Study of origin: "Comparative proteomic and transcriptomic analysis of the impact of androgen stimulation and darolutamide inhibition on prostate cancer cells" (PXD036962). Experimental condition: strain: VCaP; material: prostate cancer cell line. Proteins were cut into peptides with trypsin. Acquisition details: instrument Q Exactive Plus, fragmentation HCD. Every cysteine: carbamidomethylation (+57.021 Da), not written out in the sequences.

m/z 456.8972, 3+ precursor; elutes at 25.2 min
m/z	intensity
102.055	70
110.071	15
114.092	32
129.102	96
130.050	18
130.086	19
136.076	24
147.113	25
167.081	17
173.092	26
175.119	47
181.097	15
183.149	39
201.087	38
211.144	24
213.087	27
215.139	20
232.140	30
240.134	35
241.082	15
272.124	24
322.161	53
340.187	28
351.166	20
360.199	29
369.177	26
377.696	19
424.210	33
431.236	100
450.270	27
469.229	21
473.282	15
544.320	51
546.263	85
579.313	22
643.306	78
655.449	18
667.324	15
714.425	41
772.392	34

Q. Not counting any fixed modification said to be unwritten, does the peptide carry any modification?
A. No, none to report.

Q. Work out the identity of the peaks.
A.
| m/z | ion |
|---|---|
| 175.119 | y1 |
| 232.140 | y2 |
| 360.199 | y3 |
| 431.236 | y4 |
| 546.263 | y5 |
| 322.161 | y6 2+ |
| 240.134 | b2-H2O |
| 450.270 | b4-H2O |
| 579.313 | b5-H2O |
| 102.055 | a1 |
| 183.149 | internal-PL-CO |
| 211.144 | internal-PL |
| 213.087 | internal-PD |
| 340.187 | internal-PLE |
| 469.229 | internal-PLEE |

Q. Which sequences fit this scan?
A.
#1 EKPLEEPDAQGR - 0.99